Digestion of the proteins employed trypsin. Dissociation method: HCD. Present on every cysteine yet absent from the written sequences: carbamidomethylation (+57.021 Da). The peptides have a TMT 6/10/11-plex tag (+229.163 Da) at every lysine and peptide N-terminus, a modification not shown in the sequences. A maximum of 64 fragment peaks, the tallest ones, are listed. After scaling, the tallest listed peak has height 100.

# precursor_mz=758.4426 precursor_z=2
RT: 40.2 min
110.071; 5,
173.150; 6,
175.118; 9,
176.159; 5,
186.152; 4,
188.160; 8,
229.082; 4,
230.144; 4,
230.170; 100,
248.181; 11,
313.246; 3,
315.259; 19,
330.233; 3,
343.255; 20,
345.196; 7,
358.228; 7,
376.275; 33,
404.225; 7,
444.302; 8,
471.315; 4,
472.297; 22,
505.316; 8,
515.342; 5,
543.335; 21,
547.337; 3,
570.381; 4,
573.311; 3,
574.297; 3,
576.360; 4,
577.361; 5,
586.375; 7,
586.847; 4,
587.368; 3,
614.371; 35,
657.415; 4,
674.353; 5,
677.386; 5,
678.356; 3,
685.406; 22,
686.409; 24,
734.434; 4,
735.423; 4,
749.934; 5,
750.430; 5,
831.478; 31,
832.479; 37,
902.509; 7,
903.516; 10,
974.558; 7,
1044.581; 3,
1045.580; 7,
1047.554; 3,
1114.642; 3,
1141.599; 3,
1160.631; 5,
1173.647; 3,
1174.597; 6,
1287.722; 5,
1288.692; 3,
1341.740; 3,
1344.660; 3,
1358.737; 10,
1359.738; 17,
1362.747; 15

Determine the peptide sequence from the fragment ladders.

Since the precursor at m/z 758.4426 has charge 2+, its neutral mass is 1514.871 Da.

Stepping through the y ions from the C-terminus, beginning from water plus a proton (19.018):
y1 376.275: +357.257 = K(+229.16)
y2 505.316: +129.041 = E
y3 576.360: +71.044 = A
y5 734.434: +158.074 = a mass that would fit A + S, or G + T
y6 831.478: +97.044 = P
y7 902.509: +71.031 = A
y9 1044.581: +142.072 = tentatively A + A
MH+ - last y ion: 471.30 = a mass that would fit E + L/I, after taking off the terminal +229.16

Series: b; read from: N-terminus; start: a proton (1.007):
b1 343.255: +342.248 = L/I with the terminal +229.16
b2 472.297: +129.042 = E
b3 543.335: +71.038 = A
b4 614.371: +71.036 = A
b5 685.406: +71.035 = A

Together the steps give LEAAAP<gap 158.074>AEK, with each open stretch written as its mass. L stands for leucine or isoleucine, which have the same mass.

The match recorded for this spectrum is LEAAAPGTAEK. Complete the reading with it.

GT weighs 158.069, for the gap of 158.074.
Peptide mass: 1514.871 Da (calculated).

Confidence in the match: 0.99
Interpreted peaks: y1 376.275, y2 505.316, y3 576.360, y5 734.434, y6 831.478, y7 902.509, y9 1044.581, y10 1173.647, b1 343.255, b2 472.297, b3 543.335, b4 614.371, b5 685.406, a1 315.259, a2 444.302, a3 515.342, a4 586.375, a5 657.415, parent-17^2 749.934, cleaved tag 230.170, parent-17^2 13C 750.430